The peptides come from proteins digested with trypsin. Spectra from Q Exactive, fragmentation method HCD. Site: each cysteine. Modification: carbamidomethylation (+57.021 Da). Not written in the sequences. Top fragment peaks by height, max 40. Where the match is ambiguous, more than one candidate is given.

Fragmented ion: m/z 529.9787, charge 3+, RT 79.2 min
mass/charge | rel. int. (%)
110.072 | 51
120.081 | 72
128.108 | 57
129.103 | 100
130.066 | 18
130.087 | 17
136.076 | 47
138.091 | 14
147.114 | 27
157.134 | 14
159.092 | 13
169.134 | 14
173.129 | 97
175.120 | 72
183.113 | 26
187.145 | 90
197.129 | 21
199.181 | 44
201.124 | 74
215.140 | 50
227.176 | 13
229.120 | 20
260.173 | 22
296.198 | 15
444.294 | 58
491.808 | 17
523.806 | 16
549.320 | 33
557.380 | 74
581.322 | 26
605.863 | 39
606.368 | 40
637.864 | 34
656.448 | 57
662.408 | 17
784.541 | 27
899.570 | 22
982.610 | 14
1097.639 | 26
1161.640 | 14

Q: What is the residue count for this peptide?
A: 14 amino acid residues.

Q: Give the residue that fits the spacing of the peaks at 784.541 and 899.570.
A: With a residue mass of 115.027, aspartate (D) matches the gap of 115.029.

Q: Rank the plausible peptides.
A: VTILDM(ox)DKVLGLVR (prob. 99%)

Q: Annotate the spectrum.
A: 173.13 -> a2 | 175.12 -> y1 | 183.11 -> b2-H2O | 187.15 -> internal TI-CO | 197.13 -> internal TI-H2O | 199.18 -> internal IL-CO | 201.12 -> b2 | 215.14 -> internal TI | 227.18 -> internal IL | 229.12 -> internal LD | 296.20 -> b3-H2O | 444.29 -> y4 | 491.81 -> y9-CH4SO(2+) | 523.81 -> y9(2+) | 549.32 -> y10-CH4SO(2+) | 557.38 -> y5 | 581.32 -> y10(2+) | 605.86 -> y11-CH4SO(2+) | 606.37 -> y11-CH4SO(2+) M+1 | 637.86 -> y11(2+) | 656.45 -> y6 | 784.54 -> y7 | 899.57 -> y8 | 982.61 -> y9-CH4SO | 1097.64 -> y10-CH4SO | 1161.64 -> y10